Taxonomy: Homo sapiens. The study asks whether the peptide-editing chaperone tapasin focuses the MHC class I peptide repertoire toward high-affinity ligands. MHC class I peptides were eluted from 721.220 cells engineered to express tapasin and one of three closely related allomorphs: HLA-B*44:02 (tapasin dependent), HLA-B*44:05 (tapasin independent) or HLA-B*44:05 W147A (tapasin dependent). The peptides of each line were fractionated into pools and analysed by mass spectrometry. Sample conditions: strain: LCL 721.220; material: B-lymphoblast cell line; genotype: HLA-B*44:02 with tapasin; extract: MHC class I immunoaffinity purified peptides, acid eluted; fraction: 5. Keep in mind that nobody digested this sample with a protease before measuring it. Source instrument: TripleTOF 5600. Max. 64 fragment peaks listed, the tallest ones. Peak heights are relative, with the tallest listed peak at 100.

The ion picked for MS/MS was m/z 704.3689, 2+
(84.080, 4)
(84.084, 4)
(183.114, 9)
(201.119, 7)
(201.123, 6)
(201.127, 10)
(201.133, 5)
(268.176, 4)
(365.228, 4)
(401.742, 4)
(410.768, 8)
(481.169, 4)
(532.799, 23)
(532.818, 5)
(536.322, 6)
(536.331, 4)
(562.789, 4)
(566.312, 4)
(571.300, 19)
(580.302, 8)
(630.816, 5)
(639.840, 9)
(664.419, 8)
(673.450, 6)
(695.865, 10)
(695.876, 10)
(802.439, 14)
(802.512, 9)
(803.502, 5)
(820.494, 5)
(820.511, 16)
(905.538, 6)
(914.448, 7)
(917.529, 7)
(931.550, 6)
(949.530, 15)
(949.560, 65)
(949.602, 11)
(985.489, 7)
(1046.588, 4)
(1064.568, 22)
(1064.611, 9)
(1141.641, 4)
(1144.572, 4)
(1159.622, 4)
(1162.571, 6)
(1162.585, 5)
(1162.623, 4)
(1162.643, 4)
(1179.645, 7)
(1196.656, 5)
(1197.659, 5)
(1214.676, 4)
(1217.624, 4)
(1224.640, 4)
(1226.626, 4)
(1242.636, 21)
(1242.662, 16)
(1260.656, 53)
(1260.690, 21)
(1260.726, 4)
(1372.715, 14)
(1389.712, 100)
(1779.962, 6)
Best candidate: EVDDERKLRTF
Confidence in the match: 99%
Modifications: none; Chemical formula: C60H98N18O21; Theoretical neutral mass: 1406.7154 Da; Precursor error: +5.6 ppm; Bonds covered: 9 of 10; From protein: Small ribosomal subunit protein eS6 (RPS6, P62753); Location: 17-27; Measured neutral mass: 1406.723 Da
Fragment assignments:
| m/z | ion |
|---|---|
| 949.560 | y7 |
| 1260.656 | y10-18 |
| 532.799 | y8(2+) |
| 1064.568 | y8 |
| 1242.636 | b10 |
| 571.300 | b9(2+) |
| 820.511 | y6 |
| 695.865 | precursor-17(2+) |
| 802.512 | y6-18 |
| 639.840 | y10(2+) |
| 410.768 | y6(2+) |
| 664.419 | y5 |
| 985.489 | b8 |
| 201.123 | a2 |
| 931.550 | y7-18 |
| 536.322 | y4 |
| 803.502 | y6-17 |
| 1162.585 | y9-17 |
| 84.080 | imm K-17 |
| 1224.640 | b10-18 |
| 562.789 | b9-17(2+) |
| 1046.588 | y8-18 |